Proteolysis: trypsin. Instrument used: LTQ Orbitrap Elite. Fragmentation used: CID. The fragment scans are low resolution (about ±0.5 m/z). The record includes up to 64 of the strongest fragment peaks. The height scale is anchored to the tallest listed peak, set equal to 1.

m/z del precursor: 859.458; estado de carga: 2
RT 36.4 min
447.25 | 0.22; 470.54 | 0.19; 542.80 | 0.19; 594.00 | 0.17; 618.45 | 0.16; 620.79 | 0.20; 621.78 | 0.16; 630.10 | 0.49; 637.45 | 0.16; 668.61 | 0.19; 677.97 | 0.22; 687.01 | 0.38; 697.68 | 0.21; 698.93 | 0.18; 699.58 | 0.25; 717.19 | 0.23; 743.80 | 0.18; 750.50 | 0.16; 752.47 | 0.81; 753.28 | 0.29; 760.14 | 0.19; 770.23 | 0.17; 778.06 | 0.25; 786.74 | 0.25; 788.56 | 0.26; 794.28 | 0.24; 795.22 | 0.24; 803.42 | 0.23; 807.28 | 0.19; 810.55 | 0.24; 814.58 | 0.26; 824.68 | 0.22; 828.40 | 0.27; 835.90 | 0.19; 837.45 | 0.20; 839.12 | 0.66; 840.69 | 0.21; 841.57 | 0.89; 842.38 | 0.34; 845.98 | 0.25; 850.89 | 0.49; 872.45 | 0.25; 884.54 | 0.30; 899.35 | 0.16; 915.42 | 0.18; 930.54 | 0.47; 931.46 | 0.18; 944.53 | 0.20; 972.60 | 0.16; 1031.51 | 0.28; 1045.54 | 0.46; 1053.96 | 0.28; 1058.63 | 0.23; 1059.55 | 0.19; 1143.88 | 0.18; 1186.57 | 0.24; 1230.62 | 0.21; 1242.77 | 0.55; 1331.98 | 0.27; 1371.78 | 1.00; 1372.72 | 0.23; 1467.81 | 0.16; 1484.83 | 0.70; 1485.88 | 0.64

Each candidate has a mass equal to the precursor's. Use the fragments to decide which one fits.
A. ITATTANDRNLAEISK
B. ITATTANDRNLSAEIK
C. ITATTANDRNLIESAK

A fits best. For the b and y ions, the match counts are 14 for A, 11 for B and 11 for C.

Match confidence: very high
Marked peaks:
717.19	y13++
752.47	y14++
788.56	b8+
850.89	prec-H2O++
930.54	y8+
931.46	y8+ iso1
944.53	b9+
1045.54	y9+
1058.63	b10+
1059.55	b10+ iso1
1230.62	y11+
1242.77	b12+
1331.98	y12+
1371.78	b13+
1372.72	b13+ iso1
1467.81	b14-NH3+
1484.83	b14+
1485.88	b14+ iso1